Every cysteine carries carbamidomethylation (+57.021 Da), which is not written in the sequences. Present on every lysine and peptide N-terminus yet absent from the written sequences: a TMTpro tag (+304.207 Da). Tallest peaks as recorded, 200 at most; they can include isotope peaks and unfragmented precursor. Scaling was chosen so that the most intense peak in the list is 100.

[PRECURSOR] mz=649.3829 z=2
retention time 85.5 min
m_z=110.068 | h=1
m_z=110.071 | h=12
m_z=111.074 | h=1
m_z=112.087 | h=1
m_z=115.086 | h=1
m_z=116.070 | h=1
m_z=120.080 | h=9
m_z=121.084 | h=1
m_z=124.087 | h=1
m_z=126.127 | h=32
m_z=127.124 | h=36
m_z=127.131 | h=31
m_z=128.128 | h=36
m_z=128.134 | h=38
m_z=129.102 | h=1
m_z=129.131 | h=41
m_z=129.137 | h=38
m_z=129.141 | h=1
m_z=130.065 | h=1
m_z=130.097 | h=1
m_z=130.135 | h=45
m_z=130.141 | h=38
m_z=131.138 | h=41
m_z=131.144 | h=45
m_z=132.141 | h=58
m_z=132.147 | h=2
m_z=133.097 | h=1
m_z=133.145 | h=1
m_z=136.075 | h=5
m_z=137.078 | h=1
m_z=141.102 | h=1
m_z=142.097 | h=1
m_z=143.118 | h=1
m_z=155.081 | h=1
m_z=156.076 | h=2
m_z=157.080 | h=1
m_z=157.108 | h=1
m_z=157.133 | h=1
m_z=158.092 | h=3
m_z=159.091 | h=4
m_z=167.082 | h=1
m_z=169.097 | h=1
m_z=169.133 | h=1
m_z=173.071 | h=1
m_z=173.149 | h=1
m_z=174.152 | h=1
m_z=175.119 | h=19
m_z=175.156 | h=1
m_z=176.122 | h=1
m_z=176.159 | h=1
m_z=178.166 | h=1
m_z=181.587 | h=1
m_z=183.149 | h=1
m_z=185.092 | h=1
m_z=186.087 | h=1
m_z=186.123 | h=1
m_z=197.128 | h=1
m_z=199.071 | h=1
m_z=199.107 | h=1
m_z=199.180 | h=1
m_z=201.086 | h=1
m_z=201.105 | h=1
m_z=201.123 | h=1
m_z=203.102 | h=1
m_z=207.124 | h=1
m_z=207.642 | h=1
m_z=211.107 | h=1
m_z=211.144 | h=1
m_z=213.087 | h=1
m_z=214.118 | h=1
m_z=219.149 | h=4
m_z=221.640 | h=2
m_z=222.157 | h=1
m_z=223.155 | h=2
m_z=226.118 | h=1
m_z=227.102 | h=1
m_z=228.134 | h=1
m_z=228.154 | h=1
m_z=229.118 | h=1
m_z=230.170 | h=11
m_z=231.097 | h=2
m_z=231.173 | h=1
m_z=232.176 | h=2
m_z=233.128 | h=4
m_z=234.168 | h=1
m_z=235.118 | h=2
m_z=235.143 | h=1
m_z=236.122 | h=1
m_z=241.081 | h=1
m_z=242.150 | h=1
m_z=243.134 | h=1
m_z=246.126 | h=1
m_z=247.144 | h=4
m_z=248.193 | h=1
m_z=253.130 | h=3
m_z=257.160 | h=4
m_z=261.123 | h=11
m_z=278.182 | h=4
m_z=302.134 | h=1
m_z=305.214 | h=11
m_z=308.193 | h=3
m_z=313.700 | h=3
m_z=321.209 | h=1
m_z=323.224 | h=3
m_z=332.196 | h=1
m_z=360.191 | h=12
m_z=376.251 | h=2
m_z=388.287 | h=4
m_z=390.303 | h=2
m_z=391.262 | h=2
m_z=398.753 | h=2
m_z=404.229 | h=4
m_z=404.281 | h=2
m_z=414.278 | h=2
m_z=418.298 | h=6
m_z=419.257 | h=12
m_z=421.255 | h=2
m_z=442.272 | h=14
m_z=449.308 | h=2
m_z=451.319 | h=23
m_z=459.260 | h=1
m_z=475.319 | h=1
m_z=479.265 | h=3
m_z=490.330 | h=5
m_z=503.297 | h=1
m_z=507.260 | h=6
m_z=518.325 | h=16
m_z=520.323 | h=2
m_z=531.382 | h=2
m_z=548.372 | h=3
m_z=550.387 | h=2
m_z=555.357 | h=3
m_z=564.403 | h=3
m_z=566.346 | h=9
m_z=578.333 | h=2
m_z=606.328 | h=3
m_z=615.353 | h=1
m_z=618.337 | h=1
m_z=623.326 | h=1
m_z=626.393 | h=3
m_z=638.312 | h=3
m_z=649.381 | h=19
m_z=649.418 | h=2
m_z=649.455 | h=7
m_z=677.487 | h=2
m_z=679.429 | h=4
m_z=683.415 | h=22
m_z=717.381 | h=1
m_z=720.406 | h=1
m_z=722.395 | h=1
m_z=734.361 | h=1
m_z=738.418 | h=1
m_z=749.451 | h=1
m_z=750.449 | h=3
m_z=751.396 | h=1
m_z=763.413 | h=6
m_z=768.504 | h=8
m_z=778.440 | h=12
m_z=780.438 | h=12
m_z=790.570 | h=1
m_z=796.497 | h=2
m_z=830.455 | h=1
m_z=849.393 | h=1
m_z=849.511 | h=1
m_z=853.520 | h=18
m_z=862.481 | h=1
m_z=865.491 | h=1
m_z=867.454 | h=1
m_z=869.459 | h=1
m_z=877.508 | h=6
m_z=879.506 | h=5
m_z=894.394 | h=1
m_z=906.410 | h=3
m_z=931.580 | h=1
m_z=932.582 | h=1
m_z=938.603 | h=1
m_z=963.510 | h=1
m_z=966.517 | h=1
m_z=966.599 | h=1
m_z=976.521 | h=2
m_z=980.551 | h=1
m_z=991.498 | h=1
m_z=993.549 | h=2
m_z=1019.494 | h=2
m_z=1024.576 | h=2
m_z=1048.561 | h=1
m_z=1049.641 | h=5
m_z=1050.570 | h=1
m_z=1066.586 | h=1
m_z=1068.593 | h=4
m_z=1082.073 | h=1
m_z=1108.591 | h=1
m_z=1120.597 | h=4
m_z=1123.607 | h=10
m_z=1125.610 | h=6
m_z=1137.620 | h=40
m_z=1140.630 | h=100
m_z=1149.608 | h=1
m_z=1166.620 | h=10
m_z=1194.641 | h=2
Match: NVPYVFVR
Assignment confidence: almost certain, 99%
Elemental formula: C56[13C]7H97N13[15N]2O14
Monoisotopic mass: 1296.7515 Da
Error: -0.2 ppm
Backbone bonds with an ion: 6 of 7
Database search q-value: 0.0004
Protein match: NHP2-like protein 1 (Snu13, Q9D0T1)
Protein positions: 77-84
Species: Mus musculus
Order not shown by the fragments: P3-Y4
Ions assigned:
y1	175.119
y3	421.255
y4	520.323
y6	780.438
y7	879.506
b1	419.257
b2	518.325
b4	778.440
b5	877.508
b6	1024.576
y1-18	157.108
y1-17	158.092
y2-17	257.160
y3-17	404.229
y4-17	503.297
y6-17	763.413
y7-17	862.481
a1	391.262
a2	490.330
a4	750.449
a5	849.511
prec(2+)	649.381
VPY internal	360.191
VPYV internal	459.260
PYVF internal	507.260
PYVFV internal	606.328
R-17 immonium	112.087
F immonium	120.080
Y immonium	136.075
intact tag	305.214
reporter	126.127
reporter	127.124
reporter	127.131
reporter	128.128
reporter	128.134
reporter	129.131
reporter	129.137
reporter	129.141
reporter	130.135
reporter	130.141
reporter	131.138
reporter	131.144
reporter	132.141
reporter	132.147
reporter	133.145
F immonium M+1	121.084
Y immonium M+1	137.078
y1 M+1	176.122
Apparently also in the isolation window: HLAGLGLTEAIDK [z=3] - y1 451.319, b2 555.357, y2 566.346, b3 626.393, y3 679.429, b4 683.415, b5 796.497, b6 853.520, b7 966.599, y6 980.551

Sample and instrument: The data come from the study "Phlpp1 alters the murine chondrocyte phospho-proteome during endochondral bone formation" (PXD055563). Source organism: Mus musculus. Sample conditions: material: chondrocytes; extract: total protein (unenriched); fraction: 01. Enzyme used for proteolysis: trypsin. Tandem mass spectra were obtained on Orbitrap Fusion Lumos.